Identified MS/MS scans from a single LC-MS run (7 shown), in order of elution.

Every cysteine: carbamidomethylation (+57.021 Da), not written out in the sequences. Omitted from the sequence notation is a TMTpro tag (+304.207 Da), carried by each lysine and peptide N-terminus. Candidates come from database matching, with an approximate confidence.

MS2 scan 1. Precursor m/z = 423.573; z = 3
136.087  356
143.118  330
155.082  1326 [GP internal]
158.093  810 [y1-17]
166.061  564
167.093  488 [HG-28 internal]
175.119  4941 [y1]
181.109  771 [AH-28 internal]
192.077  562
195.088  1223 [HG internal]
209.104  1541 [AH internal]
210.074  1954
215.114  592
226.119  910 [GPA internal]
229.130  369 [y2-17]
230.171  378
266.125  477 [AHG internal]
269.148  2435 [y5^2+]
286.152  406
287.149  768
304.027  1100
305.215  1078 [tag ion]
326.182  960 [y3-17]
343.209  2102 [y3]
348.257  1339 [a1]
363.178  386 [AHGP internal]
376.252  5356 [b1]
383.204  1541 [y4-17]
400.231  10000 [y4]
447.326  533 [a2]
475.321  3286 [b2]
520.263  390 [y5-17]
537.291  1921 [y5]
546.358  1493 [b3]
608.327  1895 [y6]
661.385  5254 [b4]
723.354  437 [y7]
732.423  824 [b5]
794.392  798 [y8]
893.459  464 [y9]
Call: AVADAHGPAR [very strong]

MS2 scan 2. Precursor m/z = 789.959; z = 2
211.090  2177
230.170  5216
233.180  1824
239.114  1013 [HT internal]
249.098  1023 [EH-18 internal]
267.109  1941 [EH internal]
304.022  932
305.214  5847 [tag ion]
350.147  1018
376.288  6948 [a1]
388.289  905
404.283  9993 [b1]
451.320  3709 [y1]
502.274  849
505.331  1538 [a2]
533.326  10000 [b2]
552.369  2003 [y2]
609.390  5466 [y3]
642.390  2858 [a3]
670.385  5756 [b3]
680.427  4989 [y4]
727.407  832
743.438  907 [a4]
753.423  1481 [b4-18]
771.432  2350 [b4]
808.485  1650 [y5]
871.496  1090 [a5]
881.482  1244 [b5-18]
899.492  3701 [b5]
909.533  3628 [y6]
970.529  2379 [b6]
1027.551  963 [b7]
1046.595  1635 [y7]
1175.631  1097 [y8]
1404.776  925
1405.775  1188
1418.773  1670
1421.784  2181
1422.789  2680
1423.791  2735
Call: VEHTQAGTK [very strong]

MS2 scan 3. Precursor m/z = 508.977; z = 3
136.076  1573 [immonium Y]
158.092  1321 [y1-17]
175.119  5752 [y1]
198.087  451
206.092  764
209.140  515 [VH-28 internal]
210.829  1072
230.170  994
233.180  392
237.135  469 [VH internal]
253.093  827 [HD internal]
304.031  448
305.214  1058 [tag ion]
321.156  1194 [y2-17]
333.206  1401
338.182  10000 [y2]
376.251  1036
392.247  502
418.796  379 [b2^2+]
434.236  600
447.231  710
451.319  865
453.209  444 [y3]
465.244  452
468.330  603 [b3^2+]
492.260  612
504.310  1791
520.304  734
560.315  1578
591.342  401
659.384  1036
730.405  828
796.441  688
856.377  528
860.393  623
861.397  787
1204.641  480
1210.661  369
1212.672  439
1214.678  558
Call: KVVHDYR [very strong]
Probable second peptide in the scan: AQPEHVISQGR [z=3] - y4 (447.23); b2 (504.31); y5 (560.32); y6 (659.38); b4 (730.41); y7 (796.44)

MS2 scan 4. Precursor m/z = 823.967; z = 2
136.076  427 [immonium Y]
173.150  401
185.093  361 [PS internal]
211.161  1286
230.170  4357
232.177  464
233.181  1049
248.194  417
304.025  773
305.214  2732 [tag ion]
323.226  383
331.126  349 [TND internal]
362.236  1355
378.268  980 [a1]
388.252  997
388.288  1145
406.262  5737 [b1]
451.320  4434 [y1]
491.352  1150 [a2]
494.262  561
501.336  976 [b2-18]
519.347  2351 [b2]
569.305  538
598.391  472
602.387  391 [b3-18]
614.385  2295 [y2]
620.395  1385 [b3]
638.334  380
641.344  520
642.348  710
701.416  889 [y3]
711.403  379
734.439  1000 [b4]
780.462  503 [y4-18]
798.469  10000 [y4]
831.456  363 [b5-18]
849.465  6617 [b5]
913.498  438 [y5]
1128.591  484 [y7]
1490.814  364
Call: TITNDPSYK [very strong]

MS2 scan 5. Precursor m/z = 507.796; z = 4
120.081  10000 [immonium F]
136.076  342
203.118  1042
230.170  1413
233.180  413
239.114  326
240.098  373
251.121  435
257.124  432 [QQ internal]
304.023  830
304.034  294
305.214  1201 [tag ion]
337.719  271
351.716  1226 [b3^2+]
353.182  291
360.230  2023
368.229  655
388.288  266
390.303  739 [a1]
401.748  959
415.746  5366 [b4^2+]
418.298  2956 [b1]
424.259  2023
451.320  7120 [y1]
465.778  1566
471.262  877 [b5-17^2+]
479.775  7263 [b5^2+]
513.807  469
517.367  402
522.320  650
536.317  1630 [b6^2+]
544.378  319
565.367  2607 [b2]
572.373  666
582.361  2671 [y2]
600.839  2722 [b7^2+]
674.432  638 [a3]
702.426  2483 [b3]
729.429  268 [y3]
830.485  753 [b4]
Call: IFHQQLEVFMK [very strong]

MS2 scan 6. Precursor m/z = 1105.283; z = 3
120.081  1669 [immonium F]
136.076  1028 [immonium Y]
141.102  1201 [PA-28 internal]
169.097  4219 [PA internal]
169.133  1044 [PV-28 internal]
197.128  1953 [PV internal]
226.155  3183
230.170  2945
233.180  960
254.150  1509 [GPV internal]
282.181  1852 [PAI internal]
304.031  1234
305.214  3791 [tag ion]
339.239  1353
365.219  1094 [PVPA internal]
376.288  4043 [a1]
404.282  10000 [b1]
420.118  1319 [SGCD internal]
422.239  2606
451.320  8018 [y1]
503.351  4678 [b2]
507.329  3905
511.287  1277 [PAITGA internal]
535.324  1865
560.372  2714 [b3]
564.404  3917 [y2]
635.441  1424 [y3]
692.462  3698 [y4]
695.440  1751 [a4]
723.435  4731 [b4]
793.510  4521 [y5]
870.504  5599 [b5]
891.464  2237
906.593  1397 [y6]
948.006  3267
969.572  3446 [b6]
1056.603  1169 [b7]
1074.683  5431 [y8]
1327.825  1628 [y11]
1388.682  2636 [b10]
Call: VVGYFVSGCDPAIM[+15.9949]GIGPVPAITGALK [very strong]

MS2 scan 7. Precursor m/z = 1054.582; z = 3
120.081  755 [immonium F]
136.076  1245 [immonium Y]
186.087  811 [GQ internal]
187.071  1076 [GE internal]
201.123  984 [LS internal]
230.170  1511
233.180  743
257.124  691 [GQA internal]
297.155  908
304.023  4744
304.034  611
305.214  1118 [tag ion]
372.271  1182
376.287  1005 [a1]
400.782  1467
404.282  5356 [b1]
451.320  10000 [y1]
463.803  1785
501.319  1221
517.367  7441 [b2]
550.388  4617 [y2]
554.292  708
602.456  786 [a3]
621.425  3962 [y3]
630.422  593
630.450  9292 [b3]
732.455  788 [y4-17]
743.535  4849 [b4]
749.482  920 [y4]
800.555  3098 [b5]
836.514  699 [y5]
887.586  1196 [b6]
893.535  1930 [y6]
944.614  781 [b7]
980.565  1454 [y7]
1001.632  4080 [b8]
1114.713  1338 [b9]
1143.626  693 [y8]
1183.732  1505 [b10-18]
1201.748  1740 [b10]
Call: VLILGSGGLSIGQAGEFDYSGSQAVK [very strong]

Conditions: The sample material stems from Rattus norvegicus. Recorded for this sample: strain: Wistar (RjHan:WI), male; material: liver; fraction: 1. Protease for the digest: trypsin. Acquisition details: instrument Q Exactive HF, fragmentation HCD.